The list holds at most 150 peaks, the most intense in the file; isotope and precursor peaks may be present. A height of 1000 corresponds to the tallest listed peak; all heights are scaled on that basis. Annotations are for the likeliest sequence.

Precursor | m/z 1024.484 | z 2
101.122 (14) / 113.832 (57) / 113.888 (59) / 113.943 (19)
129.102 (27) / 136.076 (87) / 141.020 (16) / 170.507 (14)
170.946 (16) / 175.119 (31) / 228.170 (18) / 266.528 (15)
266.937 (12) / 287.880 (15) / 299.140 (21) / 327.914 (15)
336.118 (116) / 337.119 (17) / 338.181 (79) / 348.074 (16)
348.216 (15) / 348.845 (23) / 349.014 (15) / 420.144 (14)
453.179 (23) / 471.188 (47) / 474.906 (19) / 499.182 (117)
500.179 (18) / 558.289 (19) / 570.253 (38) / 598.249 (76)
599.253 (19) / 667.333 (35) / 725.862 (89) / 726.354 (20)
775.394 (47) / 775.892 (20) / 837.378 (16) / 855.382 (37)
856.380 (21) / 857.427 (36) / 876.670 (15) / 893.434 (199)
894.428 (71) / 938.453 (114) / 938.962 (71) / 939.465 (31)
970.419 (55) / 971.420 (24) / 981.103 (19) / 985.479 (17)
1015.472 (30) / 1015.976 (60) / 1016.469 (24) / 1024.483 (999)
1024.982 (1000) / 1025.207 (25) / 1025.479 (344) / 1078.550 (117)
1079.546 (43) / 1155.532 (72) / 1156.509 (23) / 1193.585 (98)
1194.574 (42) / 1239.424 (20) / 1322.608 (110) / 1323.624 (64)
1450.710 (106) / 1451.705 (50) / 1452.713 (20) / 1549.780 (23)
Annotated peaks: y1 +R = 175.119, y2 +Y = 338.181, y5 +SLE = 667.333, y7 +PE = 893.434, y9 +GK = 1078.550, y10 +D = 1193.585, y11 +E = 1322.608, y12 +K = 1450.710, y12++ = 725.862, y13 +V = 1549.780, y13++ = 775.394, y15++ +YY = 938.453, b3 +GDY = 336.118, b4 +Y = 499.182, b5 +V = 598.249, b6 +K = 726.354, b7 +E = 855.382, b8 +D = 970.419, b10 +GK = 1155.532, b7-H2O = 837.378, a4 = 471.188, a5 = 570.253, precursor-H2O++ = 1015.472, precursor-NH3++ = 1015.976, precursor++ = 1024.483, internal VK = 228.170, imm(Y) = 136.076, b3 13C = 337.119, b5 13C = 599.253, y13++ 13C = 775.892, b7 13C = 856.380, y15++ 13C = 938.962, y15++ 13C2 = 939.465, b8 13C = 971.420, precursor-NH3++ 13C = 1016.469, precursor++ 13C = 1024.982, precursor++ 13C2 = 1025.479, y9 13C = 1079.546, y12 13C = 1451.705, y12 13C2 = 1452.713
Peptide: GDYYVKEDGKPESLEYR - confident, 99%
Modifications: none
Calculated mass: 2046.9535 Da
Protein match: inorganic diphosphatase (AXG93_2210s1200, A0A176VZA4)
Order taken from the database: G1-D2, G9-K10, P11-E12, S13-E15

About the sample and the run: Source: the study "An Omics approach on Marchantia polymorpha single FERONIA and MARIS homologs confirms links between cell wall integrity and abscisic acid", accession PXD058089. Derived from Marchantia polymorpha. Sample details: run type: fraction series; material: thallus with rhizoids; pooled conditions: Tak-1, Tak-2, Mpfer-1, Mpmri-1; extract: strong cation exchange fractionation; fraction: SCX fraction 8. Proteins were cut into peptides with trypsin. Acquisition: HCD on Q Exactive Plus.